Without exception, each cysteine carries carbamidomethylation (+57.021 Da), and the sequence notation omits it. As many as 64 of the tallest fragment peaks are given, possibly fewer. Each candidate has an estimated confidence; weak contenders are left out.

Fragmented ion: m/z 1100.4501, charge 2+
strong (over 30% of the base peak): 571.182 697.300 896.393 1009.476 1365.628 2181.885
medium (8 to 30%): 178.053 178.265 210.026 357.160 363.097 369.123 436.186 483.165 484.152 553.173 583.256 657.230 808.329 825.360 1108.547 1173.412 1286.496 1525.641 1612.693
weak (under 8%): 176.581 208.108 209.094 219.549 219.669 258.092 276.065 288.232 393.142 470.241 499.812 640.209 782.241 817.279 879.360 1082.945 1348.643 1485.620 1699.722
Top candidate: QPCDSSCPCVIAQNFCEK
Confidence: secure
Modified residues: only the fixed ones
Calculated mass: 2198.8853 Da
Mass error: +0.1 ppm
Bonds covered: 10 of 17
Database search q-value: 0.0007
From protein: Histone-lysine N-methyltransferase EZH2 (Ezh2, Q61188)
Species: Mus musculus
Fragment annotation: y3+ (436.186) | y4+ (583.256) | y5+ (697.300) | y6+ (825.360) | y7+ (896.393) | y8+ (1009.476) | y9+ (1108.547) | y11+ (1365.628) | y13+ (1612.693) | y14+ (1699.722) | y6-NH3+ (808.329) | y7-NH3+ (879.360) | b2-H2O+ (208.108) | b2-NH3+ (209.094) | b3-NH3+ (369.123) | b4-H2O+ (483.165) | b4-NH3+ (484.152) | b5-NH3+ (571.182) | b6-H2O+ (657.230) | b10-H2O+ (1173.412) | b11-H2O+ (1286.496) | int PC (258.092) | int CD (276.065) | int PCV (357.160) | int CDS (363.097) | int PCVI (470.241)

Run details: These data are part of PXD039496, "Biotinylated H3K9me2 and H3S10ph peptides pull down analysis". The origin of the sample is Mus musculus. Recorded for this sample: strain: EGFP-SSC cell line; material: spermatogonial stem cell lysate; treatment: H3S10ph peptide bait; time: 48 h differentiation co-culture; extract: biotin-streptavidin peptide pull-down, on-bead digest. Proteins were proteolysed with trypsin. The instrument used was Orbitrap Fusion Lumos. Processing: isotope clusters collapsed and converted to charge 1; other peaks left as measured.